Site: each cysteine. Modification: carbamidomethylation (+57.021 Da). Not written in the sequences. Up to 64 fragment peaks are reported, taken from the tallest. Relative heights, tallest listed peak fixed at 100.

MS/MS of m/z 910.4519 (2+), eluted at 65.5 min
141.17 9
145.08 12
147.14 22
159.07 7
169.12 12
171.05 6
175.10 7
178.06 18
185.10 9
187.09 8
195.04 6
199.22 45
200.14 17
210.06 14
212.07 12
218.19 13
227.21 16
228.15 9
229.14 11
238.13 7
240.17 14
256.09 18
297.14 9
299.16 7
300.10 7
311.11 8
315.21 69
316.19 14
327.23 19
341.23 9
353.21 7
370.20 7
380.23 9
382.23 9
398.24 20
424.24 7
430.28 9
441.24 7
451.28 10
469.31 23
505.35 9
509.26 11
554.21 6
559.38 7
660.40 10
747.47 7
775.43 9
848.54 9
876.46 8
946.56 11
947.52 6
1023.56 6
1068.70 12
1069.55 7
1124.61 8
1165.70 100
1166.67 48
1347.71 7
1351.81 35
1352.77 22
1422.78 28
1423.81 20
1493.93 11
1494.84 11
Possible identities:
1. SPAAAAWPGYTLETASAR (prob. 99%)
Mods: none
Chemical formula: C81H122N22O26
Calculated monoisotopic mass: 1818.8901 Da
Cleavages seen: 11 of 17
Precursor neutral mass: 1818.889 Da
Identified fragments:
141.17 9 none
145.08 12 none
147.14 22 none
159.07 7 imm. W
169.12 12 none
171.05 6 none
175.10 7 y1
178.06 18 none
185.10 9 b2
187.09 8 none
195.04 6 none
199.22 45 none
200.14 17 none
210.06 14 none
212.07 12 none
218.19 13 none
227.21 16 none
228.15 9 none
229.14 11 y2-NH3
238.13 7 b3-H2O
240.17 14 none
256.09 18 b3
297.14 9 none
299.16 7 a4
300.10 7 none
311.11 8 none
315.21 69 y3-H2O
316.19 14 none
327.23 19 b4
341.23 9 none
353.21 7 none
370.20 7 a5
380.23 9 b5-H2O
382.23 9 none
398.24 20 b5
424.24 7 none
430.28 9 none
441.24 7 a6
451.28 10 b6-H2O
469.31 23 b6
505.35 9 y5
509.26 11 none
554.21 6 none
559.38 7 none
660.40 10 none
747.47 7 y7
775.43 9 none
848.54 9 y8
876.46 8 none
946.56 11 none
947.52 6 none
1023.56 6 none
1068.70 12 y10
1069.55 7 y10 iso1
1124.61 8 none
1165.70 100 y11
1166.67 48 y11 iso1
1347.71 7 none
1351.81 35 y12
1352.77 22 y12 iso1
1422.78 28 y13
1423.81 20 y13 iso1
1493.93 11 y14
1494.84 11 y14 iso1

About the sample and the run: Enzyme used for proteolysis: trypsin. Precursor fragmentation: HCD. Low-resolution MS/MS; allow 0.5 m/z on fragment masses.